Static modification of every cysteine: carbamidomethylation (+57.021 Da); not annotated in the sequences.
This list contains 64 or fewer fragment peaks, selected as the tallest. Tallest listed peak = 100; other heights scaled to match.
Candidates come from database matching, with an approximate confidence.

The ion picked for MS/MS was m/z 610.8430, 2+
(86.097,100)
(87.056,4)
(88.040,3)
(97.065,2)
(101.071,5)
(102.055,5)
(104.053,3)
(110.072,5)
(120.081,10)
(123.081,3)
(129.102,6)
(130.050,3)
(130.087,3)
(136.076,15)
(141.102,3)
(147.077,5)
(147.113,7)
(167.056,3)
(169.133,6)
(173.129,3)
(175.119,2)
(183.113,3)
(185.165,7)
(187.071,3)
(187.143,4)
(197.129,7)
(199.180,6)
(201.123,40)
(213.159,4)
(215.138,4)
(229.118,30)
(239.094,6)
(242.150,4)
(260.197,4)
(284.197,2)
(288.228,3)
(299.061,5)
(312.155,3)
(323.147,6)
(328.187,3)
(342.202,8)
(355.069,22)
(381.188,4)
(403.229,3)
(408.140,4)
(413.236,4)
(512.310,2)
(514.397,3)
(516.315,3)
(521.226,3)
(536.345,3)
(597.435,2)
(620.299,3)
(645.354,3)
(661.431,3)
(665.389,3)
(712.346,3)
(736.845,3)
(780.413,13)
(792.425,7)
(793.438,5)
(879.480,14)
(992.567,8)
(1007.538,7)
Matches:
* DLLVDEYLLK, secure, 99%
Mods: none | Chemical formula: C57H93N11O18 | Calculated mass: 1219.6700 Da | Bonds covered: 7 of 9 | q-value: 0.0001 | Organism: Giardia intestinalis | Measured neutral mass: 1219.671 Da | Order not fixed by the main ion series: D1-L2, Y7-L8
Assignments: 86.097 -> L/I immonium, 88.040 -> a1, 102.055 -> E immonium, 129.102 -> y1-H2O, 130.087 -> y1-NH3, 136.076 -> Y immonium, 147.113 -> y1, 185.165 -> LV-CO internal, 201.123 -> a2, 213.159 -> LV internal, 229.118 -> b2, 260.197 -> y2, 328.187 -> LVD internal, 342.202 -> b3, 408.140 -> DEY internal, 521.226 -> DEYL internal, 536.345 -> y4, 665.389 -> y5, 780.413 -> y6, 879.480 -> y7, 992.567 -> y8

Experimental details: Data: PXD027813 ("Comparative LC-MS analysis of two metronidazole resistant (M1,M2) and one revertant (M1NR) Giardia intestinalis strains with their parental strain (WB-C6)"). Sample species: Giardia lamblia ATCC 50803. Sample conditions: material: trophozoite cells; medium: TYI-S-33; strain: WB-C6; genotype: parental, metronidazole sensitive. The protein sample was treated with trypsin for digestion. How were the spectra acquired? On Q Exactive Plus, using HCD.